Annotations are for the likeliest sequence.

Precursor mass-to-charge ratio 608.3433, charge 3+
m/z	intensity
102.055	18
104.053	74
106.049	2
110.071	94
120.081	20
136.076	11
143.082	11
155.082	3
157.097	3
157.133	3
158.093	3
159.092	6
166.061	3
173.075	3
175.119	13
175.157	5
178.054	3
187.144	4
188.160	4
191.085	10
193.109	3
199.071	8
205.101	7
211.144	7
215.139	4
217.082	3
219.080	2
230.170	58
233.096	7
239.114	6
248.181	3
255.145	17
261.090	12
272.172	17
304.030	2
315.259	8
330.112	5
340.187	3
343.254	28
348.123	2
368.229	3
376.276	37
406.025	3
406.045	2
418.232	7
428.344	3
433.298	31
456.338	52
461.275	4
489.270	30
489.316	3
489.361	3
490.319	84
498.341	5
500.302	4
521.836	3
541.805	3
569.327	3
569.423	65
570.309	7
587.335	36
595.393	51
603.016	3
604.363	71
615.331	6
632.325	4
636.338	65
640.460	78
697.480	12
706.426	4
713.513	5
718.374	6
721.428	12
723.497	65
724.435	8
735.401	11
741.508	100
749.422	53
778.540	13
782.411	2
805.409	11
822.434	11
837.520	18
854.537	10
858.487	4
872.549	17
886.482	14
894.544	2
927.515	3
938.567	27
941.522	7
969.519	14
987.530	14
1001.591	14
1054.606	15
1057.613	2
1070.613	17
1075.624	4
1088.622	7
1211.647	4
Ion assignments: 102.055: E immonium, 104.053: M immonium, 191.085: int. SM-CO, 199.071: int. ES-H2O, 205.101: int. TM-CO, 217.082: int. ES, 219.080: int. SM, 230.170: tag ion, 233.096: int. TM, 261.090: int. ME, 315.259: a1, 330.112: int. MES-H2O, 343.254: b1, 348.123: int. MES, 376.276: y1, 428.344: a2, 433.298: y2, 456.338: b2, 490.319: y3, 569.423: b3, 587.335: y4-NH3, 604.363: y4, 640.460: b4, 713.513: a5, 718.374: y5-NH3, 723.497: b5-H2O, 735.401: y5, 741.508: b5, 805.409: y6-NH3, 822.434: y6, 854.537: b6-H2O, 872.549: b6, 1001.591: b7, 1070.613: b8-H2O, 1088.622: b8
ID: [+229.1629]-LLLATMESMNGGK[+229.1629]
Confidence: 99%
PTMs: a TMT 6/10/11-plex tag on the N-terminus and a TMT 6/10/11-plex tag on K13
Formula: C73[13C]8H141N17[15N]2O23S2
Precursor mass error: -1.0 ppm
Intensity explained: 58%
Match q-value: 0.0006
Species: Homo sapiens
Observed mass: 1822.008 Da
Order not shown by the fragments: none

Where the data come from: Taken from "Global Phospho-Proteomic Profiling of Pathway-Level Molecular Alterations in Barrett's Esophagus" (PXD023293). Sample organism: Homo sapiens. The sample: material: esophageal biopsy; multiplexed: Barrett's esophagus, paired adjacent normal and non-Barrett's control biopsies. Digestion protease: trypsin. Acquisition was done on Q Exactive HF-X. Where isotope peaks gave a fragment's charge, it was converted to its singly charged m/z.